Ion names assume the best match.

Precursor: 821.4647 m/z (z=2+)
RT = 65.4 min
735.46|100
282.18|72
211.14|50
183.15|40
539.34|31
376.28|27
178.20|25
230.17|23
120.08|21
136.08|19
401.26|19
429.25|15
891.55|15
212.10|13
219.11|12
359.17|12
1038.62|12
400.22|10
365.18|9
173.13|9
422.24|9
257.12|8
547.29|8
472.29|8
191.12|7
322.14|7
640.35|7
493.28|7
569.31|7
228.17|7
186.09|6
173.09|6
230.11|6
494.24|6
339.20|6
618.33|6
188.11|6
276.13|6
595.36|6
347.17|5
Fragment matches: {"y1 +K[+229.1629]": 376.28, "y2 +Y": 539.34, "y4 +PV": 735.46, "y6 +GV": 891.55, "y7 +F": 1038.62, "a2": 173.13, "internal QGA": 257.12, "internal GAF": 276.13, "imm F": 120.08, "imm Y": 136.08, "intact tag": 230.17}
Best hit: TVQGAFFGVPVYK[+229.1629], more likely than not, 80%

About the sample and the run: Source organism: Mus musculus. Sample details: run type: fraction series; material: liver; genotype: Hlcs floxed; time: 24 h fasted; tmt mix: eGFP-injected control and iCre-injected Hlcs liver knockout; fraction: 9. Protein digestion was performed with trypsin. Instrument and fragmentation method: Orbitrap Fusion Lumos, HCD.